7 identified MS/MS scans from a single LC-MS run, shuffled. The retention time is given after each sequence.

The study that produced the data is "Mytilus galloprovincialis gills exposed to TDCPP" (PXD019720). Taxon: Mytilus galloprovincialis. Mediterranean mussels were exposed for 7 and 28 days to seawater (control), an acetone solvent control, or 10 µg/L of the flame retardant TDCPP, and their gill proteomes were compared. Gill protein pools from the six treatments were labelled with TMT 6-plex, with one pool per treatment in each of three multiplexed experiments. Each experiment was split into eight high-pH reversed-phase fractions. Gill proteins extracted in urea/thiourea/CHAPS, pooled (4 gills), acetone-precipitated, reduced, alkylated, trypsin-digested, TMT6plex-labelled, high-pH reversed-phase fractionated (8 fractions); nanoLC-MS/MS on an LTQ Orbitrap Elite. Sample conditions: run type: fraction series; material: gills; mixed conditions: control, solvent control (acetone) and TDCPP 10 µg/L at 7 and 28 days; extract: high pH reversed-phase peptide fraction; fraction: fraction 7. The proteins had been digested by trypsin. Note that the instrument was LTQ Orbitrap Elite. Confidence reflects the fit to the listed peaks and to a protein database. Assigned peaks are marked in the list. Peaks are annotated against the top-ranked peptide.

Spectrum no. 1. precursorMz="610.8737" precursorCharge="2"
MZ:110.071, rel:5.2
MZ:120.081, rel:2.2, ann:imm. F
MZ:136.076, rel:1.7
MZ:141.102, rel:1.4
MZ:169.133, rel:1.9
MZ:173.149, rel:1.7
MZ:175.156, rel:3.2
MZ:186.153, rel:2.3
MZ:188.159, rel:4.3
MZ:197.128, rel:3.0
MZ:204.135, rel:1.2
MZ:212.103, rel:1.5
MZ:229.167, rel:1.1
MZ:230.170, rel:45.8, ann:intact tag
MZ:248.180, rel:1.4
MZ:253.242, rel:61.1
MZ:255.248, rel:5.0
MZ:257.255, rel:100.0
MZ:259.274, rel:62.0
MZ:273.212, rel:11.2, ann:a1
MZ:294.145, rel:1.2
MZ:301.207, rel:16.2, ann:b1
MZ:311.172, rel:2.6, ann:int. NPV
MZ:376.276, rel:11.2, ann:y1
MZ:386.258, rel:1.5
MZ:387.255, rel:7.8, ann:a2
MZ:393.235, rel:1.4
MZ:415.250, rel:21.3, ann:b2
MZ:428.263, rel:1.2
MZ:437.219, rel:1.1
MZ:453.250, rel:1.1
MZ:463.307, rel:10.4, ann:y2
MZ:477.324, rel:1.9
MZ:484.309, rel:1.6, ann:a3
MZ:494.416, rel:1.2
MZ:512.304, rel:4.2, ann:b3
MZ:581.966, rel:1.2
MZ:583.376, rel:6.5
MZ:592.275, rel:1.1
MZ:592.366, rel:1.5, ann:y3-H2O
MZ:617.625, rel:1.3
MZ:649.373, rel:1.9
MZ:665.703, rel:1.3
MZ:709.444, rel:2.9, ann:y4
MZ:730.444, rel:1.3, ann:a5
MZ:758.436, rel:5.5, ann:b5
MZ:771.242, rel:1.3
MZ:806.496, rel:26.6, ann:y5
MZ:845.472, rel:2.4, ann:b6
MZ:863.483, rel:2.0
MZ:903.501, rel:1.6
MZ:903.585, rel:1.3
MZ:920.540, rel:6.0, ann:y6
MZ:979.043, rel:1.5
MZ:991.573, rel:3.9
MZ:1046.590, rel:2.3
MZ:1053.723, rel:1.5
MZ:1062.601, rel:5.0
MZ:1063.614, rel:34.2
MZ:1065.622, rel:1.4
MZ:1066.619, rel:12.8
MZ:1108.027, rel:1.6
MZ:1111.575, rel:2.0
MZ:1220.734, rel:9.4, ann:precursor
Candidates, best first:
1. [TMT6plex]-ANPVFSK[TMT6plex], probability 95%
Recorded at 92.9 min

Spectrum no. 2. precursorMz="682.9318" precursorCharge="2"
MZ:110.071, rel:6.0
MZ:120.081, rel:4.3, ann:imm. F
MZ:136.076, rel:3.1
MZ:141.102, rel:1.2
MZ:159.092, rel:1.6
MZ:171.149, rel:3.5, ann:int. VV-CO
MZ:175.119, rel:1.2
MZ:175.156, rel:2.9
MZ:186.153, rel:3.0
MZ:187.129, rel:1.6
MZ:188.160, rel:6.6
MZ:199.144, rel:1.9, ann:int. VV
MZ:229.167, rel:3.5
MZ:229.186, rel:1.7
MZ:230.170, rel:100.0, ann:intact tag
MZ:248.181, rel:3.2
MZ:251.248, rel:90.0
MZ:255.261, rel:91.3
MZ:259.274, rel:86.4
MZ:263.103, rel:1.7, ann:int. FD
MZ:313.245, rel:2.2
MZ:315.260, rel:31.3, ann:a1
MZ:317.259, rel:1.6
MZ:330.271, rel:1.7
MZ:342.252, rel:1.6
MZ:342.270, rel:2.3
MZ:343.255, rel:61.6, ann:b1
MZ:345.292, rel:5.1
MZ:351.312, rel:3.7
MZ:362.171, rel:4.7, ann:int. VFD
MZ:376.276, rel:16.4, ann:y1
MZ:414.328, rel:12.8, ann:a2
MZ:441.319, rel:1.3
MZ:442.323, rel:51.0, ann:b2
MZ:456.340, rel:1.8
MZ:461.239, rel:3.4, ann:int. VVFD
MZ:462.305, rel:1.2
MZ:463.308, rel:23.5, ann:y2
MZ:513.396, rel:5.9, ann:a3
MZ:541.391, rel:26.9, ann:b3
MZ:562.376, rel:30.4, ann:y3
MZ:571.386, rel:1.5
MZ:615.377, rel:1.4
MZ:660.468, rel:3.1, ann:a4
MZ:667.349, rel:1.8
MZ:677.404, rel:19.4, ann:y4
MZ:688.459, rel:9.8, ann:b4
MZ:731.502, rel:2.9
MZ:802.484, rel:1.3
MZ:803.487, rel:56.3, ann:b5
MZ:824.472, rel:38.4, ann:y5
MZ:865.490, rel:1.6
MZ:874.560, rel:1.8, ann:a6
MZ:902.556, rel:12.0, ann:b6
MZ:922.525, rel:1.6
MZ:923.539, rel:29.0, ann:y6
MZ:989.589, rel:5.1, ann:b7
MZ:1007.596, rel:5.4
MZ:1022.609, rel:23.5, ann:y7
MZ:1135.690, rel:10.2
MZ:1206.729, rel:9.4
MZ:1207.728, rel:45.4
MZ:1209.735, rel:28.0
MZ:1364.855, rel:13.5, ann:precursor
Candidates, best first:
1. [TMT6plex]-LVVFDVSK[TMT6plex], probability 99%
Recorded at 154.8 min

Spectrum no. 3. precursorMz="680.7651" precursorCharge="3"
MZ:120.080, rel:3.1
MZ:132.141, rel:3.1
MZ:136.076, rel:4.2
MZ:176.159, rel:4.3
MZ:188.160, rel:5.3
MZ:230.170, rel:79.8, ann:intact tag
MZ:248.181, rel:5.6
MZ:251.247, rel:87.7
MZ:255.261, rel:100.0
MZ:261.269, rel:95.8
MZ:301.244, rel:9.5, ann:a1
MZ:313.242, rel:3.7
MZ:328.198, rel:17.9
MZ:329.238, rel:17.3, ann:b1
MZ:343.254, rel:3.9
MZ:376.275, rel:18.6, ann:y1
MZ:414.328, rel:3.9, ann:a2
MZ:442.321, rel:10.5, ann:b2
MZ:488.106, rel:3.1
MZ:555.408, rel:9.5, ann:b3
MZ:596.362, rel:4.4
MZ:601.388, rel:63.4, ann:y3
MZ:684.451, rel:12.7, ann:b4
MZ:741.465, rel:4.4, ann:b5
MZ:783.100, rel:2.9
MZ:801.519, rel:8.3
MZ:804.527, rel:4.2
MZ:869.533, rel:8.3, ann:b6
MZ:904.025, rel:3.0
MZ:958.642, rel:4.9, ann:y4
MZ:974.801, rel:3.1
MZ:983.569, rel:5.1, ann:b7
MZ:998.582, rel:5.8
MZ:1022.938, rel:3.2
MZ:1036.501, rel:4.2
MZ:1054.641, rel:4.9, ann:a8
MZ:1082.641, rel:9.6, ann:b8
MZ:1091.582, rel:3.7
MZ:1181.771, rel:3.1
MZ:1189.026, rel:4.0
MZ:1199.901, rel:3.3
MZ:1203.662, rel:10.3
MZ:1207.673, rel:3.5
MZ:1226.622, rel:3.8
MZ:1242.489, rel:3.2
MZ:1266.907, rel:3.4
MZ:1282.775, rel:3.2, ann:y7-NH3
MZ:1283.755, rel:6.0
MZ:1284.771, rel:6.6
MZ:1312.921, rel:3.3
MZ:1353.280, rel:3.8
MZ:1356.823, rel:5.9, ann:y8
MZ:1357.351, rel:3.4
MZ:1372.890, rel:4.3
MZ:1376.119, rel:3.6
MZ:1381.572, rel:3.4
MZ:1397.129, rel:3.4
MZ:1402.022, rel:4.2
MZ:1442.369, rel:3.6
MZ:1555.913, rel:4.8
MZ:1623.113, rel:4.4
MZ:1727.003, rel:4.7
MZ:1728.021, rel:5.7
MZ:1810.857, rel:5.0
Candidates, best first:
1. [TMT6plex]-VILEGQNVK[TMT6plex]PQK[TMT6plex], probability 99%
Recorded at 100.5 min

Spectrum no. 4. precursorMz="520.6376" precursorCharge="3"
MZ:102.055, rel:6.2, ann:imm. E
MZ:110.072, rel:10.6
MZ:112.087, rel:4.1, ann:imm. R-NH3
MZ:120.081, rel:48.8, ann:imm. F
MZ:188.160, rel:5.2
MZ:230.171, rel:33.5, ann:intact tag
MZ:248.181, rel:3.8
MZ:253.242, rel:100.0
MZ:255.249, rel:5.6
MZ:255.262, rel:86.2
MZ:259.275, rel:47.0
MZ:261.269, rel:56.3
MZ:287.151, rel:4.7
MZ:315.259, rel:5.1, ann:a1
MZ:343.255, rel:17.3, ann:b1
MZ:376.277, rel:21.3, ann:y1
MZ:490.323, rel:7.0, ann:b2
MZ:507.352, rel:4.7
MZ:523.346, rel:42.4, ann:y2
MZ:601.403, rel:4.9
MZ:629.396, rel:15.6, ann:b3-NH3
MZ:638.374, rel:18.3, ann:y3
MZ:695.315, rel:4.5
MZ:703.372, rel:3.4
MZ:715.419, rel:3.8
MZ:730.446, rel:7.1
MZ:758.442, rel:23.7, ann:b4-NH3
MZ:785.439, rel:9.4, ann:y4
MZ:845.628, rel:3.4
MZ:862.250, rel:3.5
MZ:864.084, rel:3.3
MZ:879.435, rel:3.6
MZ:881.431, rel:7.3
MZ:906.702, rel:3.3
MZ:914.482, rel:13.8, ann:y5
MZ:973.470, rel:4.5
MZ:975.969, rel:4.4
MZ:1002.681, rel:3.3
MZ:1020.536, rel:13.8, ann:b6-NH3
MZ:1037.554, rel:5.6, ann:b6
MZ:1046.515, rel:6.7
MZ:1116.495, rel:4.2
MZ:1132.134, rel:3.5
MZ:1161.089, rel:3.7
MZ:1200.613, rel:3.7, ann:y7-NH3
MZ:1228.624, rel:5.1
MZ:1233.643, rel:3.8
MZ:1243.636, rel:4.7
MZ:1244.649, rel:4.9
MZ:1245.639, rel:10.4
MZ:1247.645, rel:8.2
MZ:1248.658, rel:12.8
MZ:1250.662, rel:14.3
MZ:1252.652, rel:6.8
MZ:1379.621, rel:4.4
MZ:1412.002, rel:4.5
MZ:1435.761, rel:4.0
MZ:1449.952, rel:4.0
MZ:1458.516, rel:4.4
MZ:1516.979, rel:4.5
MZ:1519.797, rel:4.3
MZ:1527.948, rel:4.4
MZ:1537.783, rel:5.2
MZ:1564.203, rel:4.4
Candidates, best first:
1. [TMT6plex]-IFREFDFK[TMT6plex], probability 99%
Recorded at 143.9 min

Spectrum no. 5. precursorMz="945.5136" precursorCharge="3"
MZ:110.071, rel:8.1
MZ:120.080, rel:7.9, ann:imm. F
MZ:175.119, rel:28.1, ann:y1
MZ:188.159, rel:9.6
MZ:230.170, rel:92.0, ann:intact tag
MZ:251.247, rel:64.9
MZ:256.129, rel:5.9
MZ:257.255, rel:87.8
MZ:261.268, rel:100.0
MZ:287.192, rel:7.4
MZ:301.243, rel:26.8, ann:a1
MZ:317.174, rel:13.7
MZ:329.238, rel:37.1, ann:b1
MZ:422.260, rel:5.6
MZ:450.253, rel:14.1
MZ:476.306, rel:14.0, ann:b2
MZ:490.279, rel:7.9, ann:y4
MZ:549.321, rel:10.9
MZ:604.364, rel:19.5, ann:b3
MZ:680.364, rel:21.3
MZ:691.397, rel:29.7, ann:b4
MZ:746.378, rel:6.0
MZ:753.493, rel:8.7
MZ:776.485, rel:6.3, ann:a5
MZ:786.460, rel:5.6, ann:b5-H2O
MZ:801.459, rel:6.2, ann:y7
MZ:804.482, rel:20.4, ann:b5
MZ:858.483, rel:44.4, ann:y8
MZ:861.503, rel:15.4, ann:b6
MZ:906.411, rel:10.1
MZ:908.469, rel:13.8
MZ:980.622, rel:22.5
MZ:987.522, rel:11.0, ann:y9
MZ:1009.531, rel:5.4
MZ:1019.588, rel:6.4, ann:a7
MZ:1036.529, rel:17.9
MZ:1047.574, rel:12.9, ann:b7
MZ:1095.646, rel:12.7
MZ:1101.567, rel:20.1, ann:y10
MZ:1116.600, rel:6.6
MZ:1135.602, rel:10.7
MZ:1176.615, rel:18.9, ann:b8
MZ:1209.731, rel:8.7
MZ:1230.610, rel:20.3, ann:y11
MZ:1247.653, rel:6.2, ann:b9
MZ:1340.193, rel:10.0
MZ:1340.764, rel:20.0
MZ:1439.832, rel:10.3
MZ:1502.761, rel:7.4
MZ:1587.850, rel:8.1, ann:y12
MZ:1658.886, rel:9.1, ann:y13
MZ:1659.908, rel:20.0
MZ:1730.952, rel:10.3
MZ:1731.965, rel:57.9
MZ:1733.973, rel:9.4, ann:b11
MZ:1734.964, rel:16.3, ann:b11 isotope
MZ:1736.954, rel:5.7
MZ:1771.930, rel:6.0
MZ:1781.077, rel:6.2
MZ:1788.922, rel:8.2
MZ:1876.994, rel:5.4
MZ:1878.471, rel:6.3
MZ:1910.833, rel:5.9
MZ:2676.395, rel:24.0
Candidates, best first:
1. [TMT6plex]-VFQSLGWEAK[TMT6plex]ENEGPLTAMLR, probability 99%
Recorded at 189.7 min

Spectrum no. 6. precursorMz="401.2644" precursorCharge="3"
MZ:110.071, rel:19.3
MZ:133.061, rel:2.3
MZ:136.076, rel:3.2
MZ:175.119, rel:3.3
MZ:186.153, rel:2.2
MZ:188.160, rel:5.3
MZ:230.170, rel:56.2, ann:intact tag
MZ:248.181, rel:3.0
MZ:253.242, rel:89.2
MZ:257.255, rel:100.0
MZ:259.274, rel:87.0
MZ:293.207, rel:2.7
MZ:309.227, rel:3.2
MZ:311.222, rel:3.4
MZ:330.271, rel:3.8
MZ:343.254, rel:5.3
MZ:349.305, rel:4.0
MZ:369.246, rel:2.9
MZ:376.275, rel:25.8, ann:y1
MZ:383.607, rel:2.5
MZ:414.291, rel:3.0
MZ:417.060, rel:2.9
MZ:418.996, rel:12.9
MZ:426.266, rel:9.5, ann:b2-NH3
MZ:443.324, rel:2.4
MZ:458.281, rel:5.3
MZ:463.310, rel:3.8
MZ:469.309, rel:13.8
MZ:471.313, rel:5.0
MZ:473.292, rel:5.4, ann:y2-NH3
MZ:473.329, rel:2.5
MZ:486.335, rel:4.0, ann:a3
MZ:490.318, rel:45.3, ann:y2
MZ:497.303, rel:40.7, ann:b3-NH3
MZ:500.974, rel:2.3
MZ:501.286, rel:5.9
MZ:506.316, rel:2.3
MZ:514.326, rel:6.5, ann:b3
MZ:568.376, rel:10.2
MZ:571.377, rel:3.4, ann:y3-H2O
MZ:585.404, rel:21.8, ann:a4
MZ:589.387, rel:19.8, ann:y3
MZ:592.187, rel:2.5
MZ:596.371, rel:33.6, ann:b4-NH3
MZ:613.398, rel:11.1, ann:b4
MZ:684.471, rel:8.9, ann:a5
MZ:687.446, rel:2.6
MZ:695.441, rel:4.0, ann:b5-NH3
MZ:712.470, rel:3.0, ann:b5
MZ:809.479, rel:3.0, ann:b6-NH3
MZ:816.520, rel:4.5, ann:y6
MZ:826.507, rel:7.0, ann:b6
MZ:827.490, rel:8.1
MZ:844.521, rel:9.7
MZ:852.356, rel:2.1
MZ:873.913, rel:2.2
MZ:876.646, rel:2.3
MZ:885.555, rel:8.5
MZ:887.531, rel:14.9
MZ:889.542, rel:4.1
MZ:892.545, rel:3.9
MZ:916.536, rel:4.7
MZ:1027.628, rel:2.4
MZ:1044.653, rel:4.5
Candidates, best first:
1. [TMT6plex]-RGAVVNK[TMT6plex], probability 98%
Recorded at 34.7 min

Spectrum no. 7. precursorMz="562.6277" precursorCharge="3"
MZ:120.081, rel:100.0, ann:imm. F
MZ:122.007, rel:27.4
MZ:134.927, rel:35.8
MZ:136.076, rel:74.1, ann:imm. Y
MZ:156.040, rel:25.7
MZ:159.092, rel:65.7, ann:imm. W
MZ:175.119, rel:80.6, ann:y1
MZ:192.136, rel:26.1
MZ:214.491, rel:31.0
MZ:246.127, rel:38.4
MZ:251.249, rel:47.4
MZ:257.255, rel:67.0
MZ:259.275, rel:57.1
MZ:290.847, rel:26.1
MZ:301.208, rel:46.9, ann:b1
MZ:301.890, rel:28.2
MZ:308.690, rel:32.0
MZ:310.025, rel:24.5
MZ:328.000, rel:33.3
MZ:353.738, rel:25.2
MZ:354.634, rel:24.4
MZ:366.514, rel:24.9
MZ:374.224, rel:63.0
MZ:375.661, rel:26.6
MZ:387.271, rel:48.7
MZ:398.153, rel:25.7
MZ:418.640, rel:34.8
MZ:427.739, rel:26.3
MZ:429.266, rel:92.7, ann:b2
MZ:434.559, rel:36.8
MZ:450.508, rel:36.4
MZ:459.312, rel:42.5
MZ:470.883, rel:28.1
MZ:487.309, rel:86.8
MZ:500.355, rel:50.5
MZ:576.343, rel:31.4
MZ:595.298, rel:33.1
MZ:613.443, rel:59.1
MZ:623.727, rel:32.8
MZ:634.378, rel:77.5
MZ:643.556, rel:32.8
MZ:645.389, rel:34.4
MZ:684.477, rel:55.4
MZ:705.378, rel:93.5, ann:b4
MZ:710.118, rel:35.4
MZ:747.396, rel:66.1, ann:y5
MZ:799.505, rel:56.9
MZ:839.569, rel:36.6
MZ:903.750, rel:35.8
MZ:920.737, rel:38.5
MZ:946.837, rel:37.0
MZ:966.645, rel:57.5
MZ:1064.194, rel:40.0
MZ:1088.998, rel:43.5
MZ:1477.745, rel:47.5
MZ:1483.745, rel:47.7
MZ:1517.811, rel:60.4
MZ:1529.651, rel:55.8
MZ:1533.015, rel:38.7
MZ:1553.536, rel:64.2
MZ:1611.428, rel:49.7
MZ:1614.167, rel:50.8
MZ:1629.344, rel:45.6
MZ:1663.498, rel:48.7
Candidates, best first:
1. [TMT6plex]-AQFEYAWC[Carbamidomethyl]LIR, probability 98%
Recorded at 178.4 min